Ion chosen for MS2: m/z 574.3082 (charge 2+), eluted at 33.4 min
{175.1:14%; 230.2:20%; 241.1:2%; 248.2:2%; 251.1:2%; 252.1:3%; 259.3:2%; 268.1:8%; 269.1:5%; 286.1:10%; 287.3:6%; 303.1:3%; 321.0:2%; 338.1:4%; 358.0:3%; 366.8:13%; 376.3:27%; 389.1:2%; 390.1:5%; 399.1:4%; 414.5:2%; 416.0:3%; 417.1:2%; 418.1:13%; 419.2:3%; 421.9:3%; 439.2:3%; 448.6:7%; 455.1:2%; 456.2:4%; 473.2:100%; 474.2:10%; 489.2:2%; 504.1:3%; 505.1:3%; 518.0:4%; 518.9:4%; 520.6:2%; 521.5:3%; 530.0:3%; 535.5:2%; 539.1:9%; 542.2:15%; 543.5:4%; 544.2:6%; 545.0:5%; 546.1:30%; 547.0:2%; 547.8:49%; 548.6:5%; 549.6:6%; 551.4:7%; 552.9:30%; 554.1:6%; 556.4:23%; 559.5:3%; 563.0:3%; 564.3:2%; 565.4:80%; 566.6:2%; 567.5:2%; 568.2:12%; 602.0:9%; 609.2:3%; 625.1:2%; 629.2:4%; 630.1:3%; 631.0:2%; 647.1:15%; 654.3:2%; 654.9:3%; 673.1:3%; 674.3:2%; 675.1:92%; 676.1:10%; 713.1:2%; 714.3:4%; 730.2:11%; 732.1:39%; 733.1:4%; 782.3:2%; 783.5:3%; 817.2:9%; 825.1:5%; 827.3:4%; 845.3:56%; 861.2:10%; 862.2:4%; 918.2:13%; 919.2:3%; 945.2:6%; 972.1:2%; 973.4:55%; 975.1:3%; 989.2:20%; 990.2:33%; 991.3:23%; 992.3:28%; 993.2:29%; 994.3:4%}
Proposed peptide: (+229.16)-GMQEGLQR
Confidence in the match: 0.99
PTMs: a TMT 6/10/11-plex tag on the N-terminus
Chemical formula: C44[13C]4H83N14[15N]O15S
Mass error: +0.0 ppm
Explained intensity: 51%
Backbone bonds with an ion: 7 of 7
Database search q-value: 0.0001
Protein's organism: Mus musculus
Observed mass: 1146.602 Da
Stretches of unproven order: none
Peak assignments: 175.1: y1 +R; 303.1: y2 +Q; 416.0: y3 +L; 473.2: y4 +G; 602.0: y5 +E; 730.2: y6 +Q; 861.2: y7 +M; 418.1: b2 +(+229.16)-GM; 546.1: b3 +Q; 675.1: b4 +E; 732.1: b5 +G; 845.3: b6 +L; 973.4: b7 +Q; 286.1: y2-NH3; 399.1: y3-NH3; 456.2: y4-NH3; 714.3: b5-H2O; 827.3: b6-H2O; 390.1: a2; 565.4: precursor-H2O 2+; 419.2: b2 13C; 474.2: y4 13C; 547.0: b3 13C; 676.1: b4 13C; 733.1: b5 13C; 862.2: y7 13C

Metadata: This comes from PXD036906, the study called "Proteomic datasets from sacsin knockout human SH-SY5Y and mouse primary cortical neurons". The specimen is from Mus musculus. Enzyme used for proteolysis: trypsin. Peptide fragmentation: CID. MS2 resolution: low (0.5 m/z tolerance).